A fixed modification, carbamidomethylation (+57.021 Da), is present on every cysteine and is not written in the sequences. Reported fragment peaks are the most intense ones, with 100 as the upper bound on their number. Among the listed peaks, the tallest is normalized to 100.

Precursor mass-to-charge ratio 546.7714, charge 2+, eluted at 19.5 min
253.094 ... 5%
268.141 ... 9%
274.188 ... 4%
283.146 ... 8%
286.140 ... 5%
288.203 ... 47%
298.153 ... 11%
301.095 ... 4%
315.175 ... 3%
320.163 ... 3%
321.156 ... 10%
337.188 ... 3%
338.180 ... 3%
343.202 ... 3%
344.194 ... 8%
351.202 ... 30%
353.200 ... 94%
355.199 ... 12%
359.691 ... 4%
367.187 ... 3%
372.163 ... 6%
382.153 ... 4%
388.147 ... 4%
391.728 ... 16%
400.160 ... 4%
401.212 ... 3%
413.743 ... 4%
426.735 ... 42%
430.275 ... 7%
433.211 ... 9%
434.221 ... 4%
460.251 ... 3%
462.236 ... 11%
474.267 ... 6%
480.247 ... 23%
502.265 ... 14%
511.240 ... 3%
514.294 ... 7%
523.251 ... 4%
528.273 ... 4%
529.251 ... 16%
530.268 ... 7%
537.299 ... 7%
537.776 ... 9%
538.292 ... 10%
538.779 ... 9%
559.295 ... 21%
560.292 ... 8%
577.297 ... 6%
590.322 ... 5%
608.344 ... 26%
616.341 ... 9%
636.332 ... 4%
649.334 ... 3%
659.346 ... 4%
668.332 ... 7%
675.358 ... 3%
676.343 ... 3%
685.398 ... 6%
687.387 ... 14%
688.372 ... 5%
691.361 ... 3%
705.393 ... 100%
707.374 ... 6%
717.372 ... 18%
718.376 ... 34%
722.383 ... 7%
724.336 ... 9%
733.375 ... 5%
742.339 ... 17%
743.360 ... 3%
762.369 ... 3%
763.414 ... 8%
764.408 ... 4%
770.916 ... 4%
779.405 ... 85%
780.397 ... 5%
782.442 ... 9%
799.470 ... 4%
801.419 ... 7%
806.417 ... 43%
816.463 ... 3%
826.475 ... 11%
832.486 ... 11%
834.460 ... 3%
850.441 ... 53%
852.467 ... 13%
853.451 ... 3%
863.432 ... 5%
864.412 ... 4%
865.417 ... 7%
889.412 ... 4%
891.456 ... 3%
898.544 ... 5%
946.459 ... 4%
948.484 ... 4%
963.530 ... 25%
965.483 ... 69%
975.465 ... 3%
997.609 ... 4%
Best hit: [Gln->pyro-Glu]-QEFPKEFGK
Reliability: very high
Other possibilities: -
Modified residues: cyclisation to pyroglutamate on the N-terminus | Formula: C52H73N11O15 | Calculated monoisotopic mass: 1091.5288 Da | Matched intensity: 36% | Bond coverage: 6 of 8 | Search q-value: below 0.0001 | Precursor neutral mass: 1091.528 Da | Order not shown by the fragments: Q1-E2, G8-K9
Peaks accounted for: 351.20 is y3 +FGK, 480.25 is y4 +E, 608.34 is y5 +K, 705.39 is y6 +P, 353.20 is y6²⁺, 852.47 is y7 +F, 426.74 is y7²⁺, 388.15 is b3 +[Gln->pyro-Glu]-QEF, 742.34 is b6 +PKE, 889.41 is b7 +F, 462.24 is y4-H2O, 590.32 is y5-H2O, 687.39 is y6-H2O, 688.37 is y6-NH3, 344.19 is y6-H2O²⁺, 834.46 is y7-H2O, 298.15 is b5-H2O²⁺, 724.34 is b6-H2O, 337.19 is internal-PKE-H2O, 355.20 is internal-PKE, 502.27 is internal-EFPK
Apparently also in the isolation window: KLSFGVGVER [z=2] - 460.25 is y4, 616.34 is y6, 763.41 is y7, 850.44 is y8, 963.53 is y9

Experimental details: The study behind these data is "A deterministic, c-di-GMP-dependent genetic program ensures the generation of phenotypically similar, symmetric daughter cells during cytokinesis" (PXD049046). The sample originates from Myxococcus xanthus. Proteolytic enzyme: trypsin. Which instrument and fragmentation? Orbitrap Exploris 480 and HCD.